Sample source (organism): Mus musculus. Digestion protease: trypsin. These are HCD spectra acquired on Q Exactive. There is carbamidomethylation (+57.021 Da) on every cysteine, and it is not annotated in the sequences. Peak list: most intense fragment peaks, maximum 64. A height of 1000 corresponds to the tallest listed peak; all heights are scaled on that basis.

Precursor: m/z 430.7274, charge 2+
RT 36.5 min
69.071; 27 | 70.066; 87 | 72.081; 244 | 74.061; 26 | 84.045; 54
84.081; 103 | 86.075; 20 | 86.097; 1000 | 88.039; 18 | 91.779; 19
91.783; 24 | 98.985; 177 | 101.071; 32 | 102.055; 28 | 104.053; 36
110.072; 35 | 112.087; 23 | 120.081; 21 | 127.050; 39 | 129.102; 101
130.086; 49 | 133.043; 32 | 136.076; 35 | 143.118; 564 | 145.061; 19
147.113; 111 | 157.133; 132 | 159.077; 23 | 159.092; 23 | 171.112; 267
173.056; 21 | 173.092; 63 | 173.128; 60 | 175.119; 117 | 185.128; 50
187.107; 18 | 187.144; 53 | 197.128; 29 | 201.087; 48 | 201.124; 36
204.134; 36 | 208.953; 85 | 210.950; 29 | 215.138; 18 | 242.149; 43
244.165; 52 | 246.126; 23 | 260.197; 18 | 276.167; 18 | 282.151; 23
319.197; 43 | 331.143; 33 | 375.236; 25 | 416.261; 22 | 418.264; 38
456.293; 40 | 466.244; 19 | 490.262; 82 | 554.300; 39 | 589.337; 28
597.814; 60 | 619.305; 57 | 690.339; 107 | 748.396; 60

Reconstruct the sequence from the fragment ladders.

Precursor neutral mass is 859.440 Da (m/z 430.7274, charge state 2+).

y series (read from the C-terminus; start 19.018, water plus a proton):
y1 175.119: +156.101 = R
y2 276.167: +101.048 = T
y3 375.236: +99.069 = V
y4 490.262: +115.026 = D
y5 619.305: +129.043 = E
y6 690.339: +71.034 = A
Gap from the last y ion to MH+: 170.11 = tentatively A + V, or G + L/I, order unknown

b ions read from the N-terminal end; the starting point is a proton (1.007):
b2 171.112: +170.105 = tentatively A + V, or G + L/I, order unknown
b3 242.149: +71.037 = A

Result: (170.105 Da)AEDVTR, incomplete where a mass is shown.

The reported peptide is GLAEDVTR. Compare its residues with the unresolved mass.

170.105 = GL (calculated 170.106)
The whole peptide comes to 859.440 Da, against 859.440 measured.

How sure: firm, 99%
Interpreted peaks: immonium V = 72.081; immonium T = 74.061; immonium E-H2O = 84.045; immonium L/I = 86.097; immonium D = 88.039; immonium E = 102.055; immonium R-NH3 = 112.087; a2 = 143.118; int LA-CO = 157.133; b2 = 171.112; int AE-CO = 173.092; int VT-CO = 173.128; y1 = 175.119; int LA = 185.128; int AE = 201.087; int VT = 201.124; b3 = 242.149; y2 = 276.167; y3 = 375.236; y4 = 490.262; y5 = 619.305; y6 = 690.339